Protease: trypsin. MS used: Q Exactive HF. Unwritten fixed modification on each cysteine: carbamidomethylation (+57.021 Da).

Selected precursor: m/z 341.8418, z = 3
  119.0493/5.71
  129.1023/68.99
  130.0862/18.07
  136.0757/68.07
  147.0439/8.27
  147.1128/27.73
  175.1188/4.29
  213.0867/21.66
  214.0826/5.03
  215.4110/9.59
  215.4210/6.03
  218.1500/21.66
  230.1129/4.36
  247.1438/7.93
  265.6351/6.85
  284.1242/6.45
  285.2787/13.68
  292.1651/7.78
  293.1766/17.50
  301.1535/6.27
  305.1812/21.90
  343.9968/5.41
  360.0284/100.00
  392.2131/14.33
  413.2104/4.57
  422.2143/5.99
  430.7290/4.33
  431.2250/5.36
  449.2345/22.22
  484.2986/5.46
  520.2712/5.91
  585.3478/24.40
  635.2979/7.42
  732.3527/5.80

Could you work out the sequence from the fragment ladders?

Precursor neutral mass is 1022.504 Da (m/z 341.8418, charge state 3+).

y series, C-terminal end first, starting from the mass of water plus a proton (19.018):
y1 147.1128: +128.0950 = K
y2 218.1500: +71.0372 = A
y3 305.1812: +87.0312 = S
y4 392.2131: +87.0319 = S
y5 449.2345: +57.0214 = G
y6 520.2712: +71.0367 = A
y7 635.2979: +115.0267 = D
y8 732.3527: +97.0548 = P
Gap between the last y ion and the whole peptide (MH+): 291.16 = a gap that could be K + Y

From these steps alone: <291.16>PDAGSSAK.

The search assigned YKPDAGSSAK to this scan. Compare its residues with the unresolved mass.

The gap of 291.16 is YK, calculated 291.158.
The peptide's calculated mass is 1022.503 Da.

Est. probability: 0.99
Assignments: 129.1023 -> y1-H2O; 130.0862 -> y1-NH3; 136.0757 -> immonium Y; 147.1128 -> y1; 213.0867 -> PD internal; 218.1500 -> y2; 284.1242 -> PDA internal; 292.1651 -> b2; 305.1812 -> y3; 392.2131 -> y4; 422.2143 -> y9-NH3 2+; 430.7290 -> y9 2+; 431.2250 -> y5-H2O; 449.2345 -> y5; 520.2712 -> y6; 635.2979 -> y7; 732.3527 -> y8